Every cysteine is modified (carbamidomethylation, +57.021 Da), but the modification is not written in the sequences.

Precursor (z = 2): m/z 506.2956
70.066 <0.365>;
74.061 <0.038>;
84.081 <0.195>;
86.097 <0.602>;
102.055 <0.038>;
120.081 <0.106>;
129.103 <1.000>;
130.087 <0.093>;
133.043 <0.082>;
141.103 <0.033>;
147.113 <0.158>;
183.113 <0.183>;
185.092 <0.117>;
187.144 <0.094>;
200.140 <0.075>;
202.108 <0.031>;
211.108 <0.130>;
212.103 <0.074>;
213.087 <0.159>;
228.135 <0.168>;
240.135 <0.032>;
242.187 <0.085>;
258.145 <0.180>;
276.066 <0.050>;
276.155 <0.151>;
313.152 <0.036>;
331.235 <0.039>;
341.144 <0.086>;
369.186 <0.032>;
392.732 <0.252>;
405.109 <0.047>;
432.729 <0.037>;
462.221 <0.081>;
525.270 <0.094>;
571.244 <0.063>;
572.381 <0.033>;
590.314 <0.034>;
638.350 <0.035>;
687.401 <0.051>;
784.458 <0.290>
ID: LNPDQLAIK (confidence 99%)
Monoisotopic mass: 1010.5760 Da | Error: +0.6 ppm | Intensity explained: 75% | Bond coverage: 5 of 8 | Protein match: Ribosomal protein L35, isoform CRA_b (Esi_0026_0025, D8LJI2) | Protein's organism: Ectocarpus siliculosus | Precursor neutral mass: 1010.577 Da
Marked peaks: imm P (70.07), imm K-NH3 (84.08), imm L/I (86.10), y1-H2O (129.10), y1-NH3 (130.09), y1 (147.11), internal PD-CO (185.09), a2 (200.14), b2-NH3 (211.11), internal NP (212.10), internal PD (213.09), b2 (228.14), y2-H2O (242.19), y3 (331.24), internal PDQ (341.14), y7++ (392.73), internal PDQLA (525.27), y5 (572.38), internal PDQLAI (638.35), y6 (687.40), y7 (784.46)

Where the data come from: Species: Ectocarpus siliculosus. Sample details: strain: Ec32; material: histones from isolated nuclei; extract: acid-extracted histones, SDS-PAGE gel band, protease digest. Protease used: trypsin. Instrument: Q Exactive HF-X; fragmentation: HCD.